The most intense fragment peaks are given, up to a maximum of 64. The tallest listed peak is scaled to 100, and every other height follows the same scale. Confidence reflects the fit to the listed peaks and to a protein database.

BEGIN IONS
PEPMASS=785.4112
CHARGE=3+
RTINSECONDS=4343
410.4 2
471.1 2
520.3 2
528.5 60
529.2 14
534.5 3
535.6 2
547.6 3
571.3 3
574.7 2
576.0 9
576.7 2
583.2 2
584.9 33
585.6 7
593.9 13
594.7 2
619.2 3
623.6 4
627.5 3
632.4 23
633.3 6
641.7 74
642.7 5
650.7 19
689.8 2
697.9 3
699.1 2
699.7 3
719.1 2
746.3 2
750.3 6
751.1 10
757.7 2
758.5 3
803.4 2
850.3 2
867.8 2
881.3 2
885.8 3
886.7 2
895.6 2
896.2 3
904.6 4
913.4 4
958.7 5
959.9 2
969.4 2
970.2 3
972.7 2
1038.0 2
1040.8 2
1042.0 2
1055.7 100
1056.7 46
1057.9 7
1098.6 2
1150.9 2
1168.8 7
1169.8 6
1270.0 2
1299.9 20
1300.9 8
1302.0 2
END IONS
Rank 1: KGSPAEESVSLTLPPNTVEGSVR
Confidence: 99%
Mods: none
Chemical formula: C100H168N28O37
Calculated mass: 2353.2125 Da
Matched intensity: 71%
Cleavages seen: 6 of 22
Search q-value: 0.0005
Protein match: Alpha-2-macroglobulin like 1 (A2ML1, A0A8V0ZQ48)
Fragment assignments: 528.5 is y10^2, 547.6 is y5, 576.0 is y11-18^2, 584.9 is y11^2, 593.9 is b12^2, 641.7 is b13-18^2, 650.7 is b13^2, 904.6 is b18^2, 958.7 is y9, 969.4 is b19^2, 1055.7 is y10, 1056.7 is y10 isotope, 1168.8 is y11, 1169.8 is y11 isotope, 1270.0 is y12, 1299.9 is b13, 1300.9 is b13 isotope

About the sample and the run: The sample comes from Gallus gallus. Conditions of this sample: strain: Lohmann Tradition laying hens; material: egg vitelline membrane; time: 28 days storage; treatment: storage at 20 °C. The digestion used trypsin. Source instrument: LTQ Orbitrap Velos. Fragment m/z values are accurate only to about 0.5.